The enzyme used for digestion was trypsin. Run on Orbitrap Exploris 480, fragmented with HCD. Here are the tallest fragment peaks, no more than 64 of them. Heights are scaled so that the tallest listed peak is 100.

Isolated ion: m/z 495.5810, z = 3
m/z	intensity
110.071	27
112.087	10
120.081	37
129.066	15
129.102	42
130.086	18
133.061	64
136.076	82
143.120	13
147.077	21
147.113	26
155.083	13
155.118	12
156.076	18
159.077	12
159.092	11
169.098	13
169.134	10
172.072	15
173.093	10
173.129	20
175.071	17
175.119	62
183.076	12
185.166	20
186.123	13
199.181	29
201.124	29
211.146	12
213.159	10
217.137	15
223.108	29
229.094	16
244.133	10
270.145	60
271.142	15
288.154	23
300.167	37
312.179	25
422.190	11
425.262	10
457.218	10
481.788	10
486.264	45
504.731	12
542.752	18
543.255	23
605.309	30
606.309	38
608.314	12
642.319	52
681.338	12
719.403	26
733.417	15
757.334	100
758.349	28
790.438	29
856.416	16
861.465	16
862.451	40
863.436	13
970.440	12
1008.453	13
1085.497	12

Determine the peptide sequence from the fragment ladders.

In neutral form, the 3+ precursor at m/z 495.5810 has a mass of 1483.721 Da.

y series from the C-terminal end, starting value H2O + H+ (19.018):
y1 175.119: +156.101 = R
y2 312.179: +137.060 = H
y3 425.262: +113.083 = L/I
y5 642.319: +217.057 = a gap consistent with C(+57.02) + G
y6 757.334: +115.015 = D
y7 856.416: +99.082 = V
y ion 970.440: +114.024 = maybe N, or G + G
Remaining mass between the last y ion and MH+: 514.29 = residues left unassigned

b series | from N-terminus | start H+ (1.007):
b2 175.071: +174.064 = maybe S + S
b3 288.154: +113.083 = L/I

The complement of y 970.440 lies 227.14 from b 288.154: a gap consistent with A + R, or L/I + N, or Q + V

These steps get as far as {174.064}L{227.14}{114.024}VD{217.057}LHR, leaving the gaps open. Leu and Ile weigh the same, so both are written L.

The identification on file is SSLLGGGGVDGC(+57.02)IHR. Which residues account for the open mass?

Gap 174.064 -> SS (174.064)
Gap 227.14 -> LGG (227.127)
Gap 114.024 -> GG (114.043)
Gap 217.057 -> GC(+57.02) (217.052)
Whole peptide: calculated 1483.720 Da, measured 1483.721.

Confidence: 0.99
Peak labels: 175.12 is y1, 312.18 is y2, 425.26 is y3, 642.32 is y5, 757.33 is y6, 856.42 is y7, 457.22 is y8(2+), 970.44 is y9, 542.75 is y11(2+), 175.07 is b2, 288.15 is b3, 270.15 is b3-H2O, 147.08 is a2, 172.07 is internal GGG, 229.09 is internal GGGG, 271.14 is internal GGGV, 110.07 is immonium H, 112.09 is immonium R-NH3, 543.26 is y11(2+)+i